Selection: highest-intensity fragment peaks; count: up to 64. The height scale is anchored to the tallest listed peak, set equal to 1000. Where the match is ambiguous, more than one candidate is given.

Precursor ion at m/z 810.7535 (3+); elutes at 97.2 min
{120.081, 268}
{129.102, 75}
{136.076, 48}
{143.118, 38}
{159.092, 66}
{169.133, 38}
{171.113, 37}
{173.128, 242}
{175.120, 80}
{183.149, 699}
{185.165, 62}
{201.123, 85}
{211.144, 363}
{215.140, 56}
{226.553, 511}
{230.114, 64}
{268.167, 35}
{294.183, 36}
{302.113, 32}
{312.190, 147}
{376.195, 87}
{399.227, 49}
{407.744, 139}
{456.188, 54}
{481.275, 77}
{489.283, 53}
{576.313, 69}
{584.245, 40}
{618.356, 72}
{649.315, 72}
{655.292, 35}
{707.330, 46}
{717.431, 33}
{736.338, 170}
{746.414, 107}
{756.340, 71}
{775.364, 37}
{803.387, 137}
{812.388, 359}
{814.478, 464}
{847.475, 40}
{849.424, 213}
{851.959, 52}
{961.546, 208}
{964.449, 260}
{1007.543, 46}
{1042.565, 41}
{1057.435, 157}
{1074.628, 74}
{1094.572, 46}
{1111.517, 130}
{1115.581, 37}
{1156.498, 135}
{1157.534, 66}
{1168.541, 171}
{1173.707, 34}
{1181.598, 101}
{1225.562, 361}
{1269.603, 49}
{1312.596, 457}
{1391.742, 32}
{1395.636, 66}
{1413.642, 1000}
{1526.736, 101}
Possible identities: {"TVPGWDQATWDVIFPVSEKVR": 0.90}
Mods: none
Elemental formula: C113H168N28O32
Intensity explained: 22%
Bonds covered: 8 of 20
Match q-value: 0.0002
Taxon: Fervidobacterium pennivorans
Interpreted peaks: 120.081 [Imm-F], 159.092 [Imm-W], 173.128 [a_2], 175.120 [y_1], 201.123 [b_2], 399.227 [y_7-NH3 2+], 407.744 [y_7 2+], 456.188 [internal-PGWD], 481.275 [y_8 2+], 584.245 [internal-PGWDQ], 618.356 [y_5], 717.431 [y_6], 814.478 [y_7], 961.546 [y_8], 1074.628 [y_9], 1115.581 [y_19 2+], 1173.707 [y_10]

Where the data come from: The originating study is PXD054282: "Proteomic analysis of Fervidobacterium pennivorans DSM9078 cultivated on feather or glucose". Sampled organism(s): Fervidobacterium pennivorans DSM 9078. The sample: strain: DSM 9078; genome: CP003260. Protein digestion was performed with trypsin. Data acquired on Orbitrap Exploris 480.